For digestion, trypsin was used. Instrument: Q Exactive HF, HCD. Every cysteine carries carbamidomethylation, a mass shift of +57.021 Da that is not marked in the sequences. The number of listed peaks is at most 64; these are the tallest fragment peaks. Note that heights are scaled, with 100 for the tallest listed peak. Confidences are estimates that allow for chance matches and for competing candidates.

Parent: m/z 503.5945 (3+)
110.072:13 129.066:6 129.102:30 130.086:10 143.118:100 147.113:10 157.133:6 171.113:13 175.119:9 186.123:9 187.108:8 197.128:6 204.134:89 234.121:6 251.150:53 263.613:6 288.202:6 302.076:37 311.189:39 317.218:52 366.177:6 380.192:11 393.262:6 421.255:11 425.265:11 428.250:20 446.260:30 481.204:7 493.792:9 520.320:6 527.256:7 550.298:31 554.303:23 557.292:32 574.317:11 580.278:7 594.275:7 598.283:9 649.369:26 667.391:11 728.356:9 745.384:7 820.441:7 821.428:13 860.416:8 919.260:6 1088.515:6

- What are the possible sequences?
  GLLHEVDGNQEIGK (very high)

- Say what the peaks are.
  147.113 [y1], 204.134 [y2], 317.218 [y3], 446.260 [y4], 574.317 [y5], 745.384 [y7], 860.416 [y8], 1088.515 [y10], 171.113 [b2], 421.255 [b4], 550.298 [b5], 649.369 [b6], 129.102 [y1-H2O], 130.086 [y1-NH3], 186.123 [y2-H2O], 187.108 [y2-NH3], 428.250 [y4-H2O], 557.292 [y5-NH3], 728.356 [y7-NH3], 143.118 [a2], 393.262 [a4], 251.150 [internal-LH], 366.177 [internal-HEV], 380.192 [internal-LHE], 481.204 [internal-HEVD], 110.072 [imm H]